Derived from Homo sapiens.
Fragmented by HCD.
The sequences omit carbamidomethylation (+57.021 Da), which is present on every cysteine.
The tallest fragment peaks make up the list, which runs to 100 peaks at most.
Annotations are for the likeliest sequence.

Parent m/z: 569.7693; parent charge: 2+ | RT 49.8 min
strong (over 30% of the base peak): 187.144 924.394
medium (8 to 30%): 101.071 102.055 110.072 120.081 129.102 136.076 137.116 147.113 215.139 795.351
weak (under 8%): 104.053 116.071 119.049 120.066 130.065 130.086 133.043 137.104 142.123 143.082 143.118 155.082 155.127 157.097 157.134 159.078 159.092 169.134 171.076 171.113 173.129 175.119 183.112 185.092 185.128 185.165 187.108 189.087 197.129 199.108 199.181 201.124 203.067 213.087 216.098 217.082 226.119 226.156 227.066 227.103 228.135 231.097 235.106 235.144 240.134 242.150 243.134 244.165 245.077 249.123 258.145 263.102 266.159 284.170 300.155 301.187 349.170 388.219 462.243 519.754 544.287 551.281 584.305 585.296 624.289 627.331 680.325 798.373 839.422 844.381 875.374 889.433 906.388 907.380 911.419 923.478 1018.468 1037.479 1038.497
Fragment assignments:
y1 +K 147.11
y2 +P 244.17
y3 +G 301.19
y4 +S 388.22
y5 +Y 551.28
y6 +E 680.33
y7 +D 795.35
y8 +E 924.39
y9 +I 1037.48
b2 +TI 215.14
y1-H2O 129.10
y1-NH3 130.09
y2-H2O 226.16
y8-H2O 906.39
b2-H2O 197.13
a2 187.14
GP internal 155.08
ED-CO internal 217.08
ED-H2O internal 227.07
IE internal 243.13
ED internal 245.08
immonium E 102.06
immonium Y 136.08
ID: TIEDEYSGPK (0.99)
Mods: none | Precursor mass error: +4.4 ppm | Backbone bonds with an ion: 9 of 9 | Protein: Serine/threonine-protein phosphatase 5 (PPP5C, P53041) | Precursor neutral mass: 1137.524 Da | Order not fixed by the main ion series: none